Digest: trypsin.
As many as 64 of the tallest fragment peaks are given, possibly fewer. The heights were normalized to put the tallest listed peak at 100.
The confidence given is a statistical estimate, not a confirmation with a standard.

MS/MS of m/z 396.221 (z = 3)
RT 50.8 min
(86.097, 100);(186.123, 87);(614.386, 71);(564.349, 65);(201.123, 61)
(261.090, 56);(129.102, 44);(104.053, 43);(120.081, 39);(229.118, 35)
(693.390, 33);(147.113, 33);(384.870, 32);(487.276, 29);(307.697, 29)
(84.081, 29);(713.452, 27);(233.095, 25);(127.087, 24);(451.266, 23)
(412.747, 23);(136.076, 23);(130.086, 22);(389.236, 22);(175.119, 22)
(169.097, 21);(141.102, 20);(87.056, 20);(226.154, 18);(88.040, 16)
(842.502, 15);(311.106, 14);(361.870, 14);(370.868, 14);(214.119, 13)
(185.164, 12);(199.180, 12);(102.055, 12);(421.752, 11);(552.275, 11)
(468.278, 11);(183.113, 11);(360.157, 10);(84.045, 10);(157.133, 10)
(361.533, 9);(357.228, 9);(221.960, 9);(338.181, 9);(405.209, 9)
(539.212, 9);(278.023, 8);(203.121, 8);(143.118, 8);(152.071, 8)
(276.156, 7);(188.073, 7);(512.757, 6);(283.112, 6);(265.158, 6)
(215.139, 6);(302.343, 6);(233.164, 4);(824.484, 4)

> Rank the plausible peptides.
NVMEVPKLEK
Estimated confidence: firm, 99%
Runners-up: none

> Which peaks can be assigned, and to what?
84.045: immonium E-18; 84.081: immonium K-17; 86.097: immonium L/I; 87.056: a1; 102.055: immonium E; 104.053: immonium M; 129.102: y1-18; 130.086: y1-17; 147.113: y1; 186.123: a2; 201.123: internal-EV-28; 214.119: b2; 226.154: internal-PK; 229.118: internal-EV; 233.095: internal-ME-28; 261.090: internal-ME; 276.156: y2; 307.697: y5^2; 357.228: y6^2; 360.157: internal-VME; 389.236: y3; 412.747: y7-18^2; 421.752: y7^2; 468.278: internal-PKLE; 487.276: y8^2; 614.386: y5; 713.452: y6; 824.484: y7-18; 842.502: y7

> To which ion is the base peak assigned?
The ion immonium L/I gives the peak at m/z 86.097; it corresponds to the immonium ion of leucine or isoleucine.

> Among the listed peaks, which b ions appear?
b2.